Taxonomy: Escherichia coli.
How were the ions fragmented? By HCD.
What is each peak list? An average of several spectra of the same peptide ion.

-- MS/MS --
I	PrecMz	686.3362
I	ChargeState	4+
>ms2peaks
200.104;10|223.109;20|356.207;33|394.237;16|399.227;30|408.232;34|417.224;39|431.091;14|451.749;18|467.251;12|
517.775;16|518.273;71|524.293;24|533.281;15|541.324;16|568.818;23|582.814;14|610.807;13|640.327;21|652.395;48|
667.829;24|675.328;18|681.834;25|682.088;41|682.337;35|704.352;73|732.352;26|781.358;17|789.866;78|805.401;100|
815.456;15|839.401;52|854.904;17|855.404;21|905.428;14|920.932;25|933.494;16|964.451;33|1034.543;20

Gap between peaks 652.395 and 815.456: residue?
Delta = 163.061; match: tyrosine (Y) (residue mass 163.063).

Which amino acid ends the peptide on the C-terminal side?
Arginine [R].

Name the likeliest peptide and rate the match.
  AQRPAKYSYVDENGETKTWTGQGR (high)

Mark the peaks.
200.104	b2
356.207	b3
399.227	b7-H2O++
408.232	b7++
417.224	y4
451.749	b8++
467.251	y8++
517.775	y9++
518.273	y5
524.293	b5
533.281	b9++
582.814	b10++
610.807	y11++
640.327	b11++
652.395	b6
667.829	y12++
681.834	prec-H2O++++
682.088	prec-NH3++++
682.337	prec-NH3++++ M+1
704.352	y6
732.352	y13++
789.866	y14++
805.401	y7
815.456	b7
839.401	y15++
854.904	b15++
855.404	b15++ M+1
905.428	b16++
920.932	y16++
933.494	y8
964.451	y17++
1034.543	y9

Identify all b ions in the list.
b2, b3, b5, b6, b7, b8, b9, b10, b11, b15 and b16.

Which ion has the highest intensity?
Identity of m/z 805.401: y7 - the last 7 residues (TWTGQGR), charge 1+.

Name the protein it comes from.
DNA-binding protein H-NS (hns, P0ACF8), residues 91 to 114.